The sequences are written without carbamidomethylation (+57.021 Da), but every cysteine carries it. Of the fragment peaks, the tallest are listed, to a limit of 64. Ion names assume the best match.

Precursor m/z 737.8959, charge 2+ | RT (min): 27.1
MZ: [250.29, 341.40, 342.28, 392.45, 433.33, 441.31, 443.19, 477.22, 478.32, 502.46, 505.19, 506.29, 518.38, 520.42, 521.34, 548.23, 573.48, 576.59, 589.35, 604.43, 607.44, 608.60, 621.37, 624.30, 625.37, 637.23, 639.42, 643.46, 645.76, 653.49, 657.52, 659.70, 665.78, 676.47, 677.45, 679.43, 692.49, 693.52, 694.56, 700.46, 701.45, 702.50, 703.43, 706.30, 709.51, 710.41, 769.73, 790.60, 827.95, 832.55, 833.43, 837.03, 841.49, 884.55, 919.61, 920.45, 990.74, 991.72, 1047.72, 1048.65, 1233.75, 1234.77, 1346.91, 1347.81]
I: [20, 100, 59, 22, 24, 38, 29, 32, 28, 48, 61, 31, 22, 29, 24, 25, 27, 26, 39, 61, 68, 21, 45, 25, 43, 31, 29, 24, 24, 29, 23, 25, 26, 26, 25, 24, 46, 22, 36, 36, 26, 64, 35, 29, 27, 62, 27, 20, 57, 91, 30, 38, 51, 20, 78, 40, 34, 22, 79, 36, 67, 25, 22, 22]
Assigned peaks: 502.46 (y4), 589.35 (y5 +S), 832.55 (y8 +GSV), 919.61 (y9 +S), 990.74 (y10 +A), 1047.72 (y11 +G), 1233.75 (y13 +GE), 1346.91 (y14 +L), 643.46 (b7), 700.46 (b8 +G), 833.43 (y8 isotope), 920.45 (y9 isotope), 991.72 (y10 isotope), 1048.65 (y11 isotope), 1234.77 (y13 isotope), 1347.81 (y14 isotope)
Suggested sequence: KLGEGASGSVSVVER, probability 99%
Modifications: none; Theoretical neutral mass: 1473.7787 Da; Precursor error: -1.0 ppm; Intensity explained: 29%; Backbone bonds with an ion: 9 of 14; Protein match: Probable serine/threonine-protein kinase RTK1 (RTK1, Q12100); Taxon: Saccharomyces cerevisiae; Order not fixed by the main ion series: G3-E4, S9-V10, V12-R15

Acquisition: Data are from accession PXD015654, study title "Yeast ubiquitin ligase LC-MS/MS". Sample origin: Saccharomyces cerevisiae. The study screens for substrates of the yeast ubiquitin ligase Hrt3 (F-box subunit of the SCF complex) by combining SILAC quantitative proteomics with Hrt3 overexpression and knockout. Light- and heavy-labelled cultures are mixed, and ubiquitin conjugates or total lysates are separated by SDS-PAGE into gel slices for LC-MS/MS. Experimental condition: material: cells; medium: synthetic complete medium (SILAC light/heavy); time: early logarithmic phase. Digestion of the proteins employed trypsin. Fragmentation by CID; spectra measured on LTQ Orbitrap Velos. MS2 resolution: low (0.5 m/z tolerance).